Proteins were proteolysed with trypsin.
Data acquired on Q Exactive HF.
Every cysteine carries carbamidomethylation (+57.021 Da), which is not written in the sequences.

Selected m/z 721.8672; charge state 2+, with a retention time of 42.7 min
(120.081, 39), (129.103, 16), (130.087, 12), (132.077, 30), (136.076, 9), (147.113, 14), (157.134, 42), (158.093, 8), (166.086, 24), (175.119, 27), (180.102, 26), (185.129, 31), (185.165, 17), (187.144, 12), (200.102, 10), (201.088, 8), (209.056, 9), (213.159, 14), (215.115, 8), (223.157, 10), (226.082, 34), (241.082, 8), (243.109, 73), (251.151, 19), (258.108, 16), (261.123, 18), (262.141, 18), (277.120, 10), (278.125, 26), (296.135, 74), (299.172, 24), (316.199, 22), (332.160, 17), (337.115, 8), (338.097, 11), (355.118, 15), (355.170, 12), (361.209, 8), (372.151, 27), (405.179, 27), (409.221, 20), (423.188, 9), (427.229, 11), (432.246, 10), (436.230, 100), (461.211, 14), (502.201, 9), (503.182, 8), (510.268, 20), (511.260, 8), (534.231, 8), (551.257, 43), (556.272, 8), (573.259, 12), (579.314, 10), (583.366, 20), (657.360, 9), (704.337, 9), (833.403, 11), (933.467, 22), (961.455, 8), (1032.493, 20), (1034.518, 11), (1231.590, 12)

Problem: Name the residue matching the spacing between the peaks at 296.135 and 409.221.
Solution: gap=113.086; residue=leucine or isoleucine (L/I); residue mass=113.084

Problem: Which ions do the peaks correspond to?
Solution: 147.113 is y1+, 262.141 is y2+, 361.209 is y3+, 432.246 is y4+, 579.314 is y5+, 933.467 is y9+, 1034.518 is y10+, 296.135 is b3+, 409.221 is b4+, 510.268 is b5+, 129.103 is y1-H2O+, 130.087 is y1-NH3+, 278.125 is b3-H2O+, 258.108 is AGE internal, 405.179 is AGEF internal, 120.081 is immonium F

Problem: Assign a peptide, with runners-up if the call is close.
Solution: SAHLTPAGEFAVDK, very strong, 99%
Apparently also in the isolation window: IVAQAQSELEAER (2+, m/z 722.37): 175.119 is y1+, 213.159 is b2+, 833.403 is y7+, 961.455 is y8+, 1032.493 is y9+, 1231.590 is y11+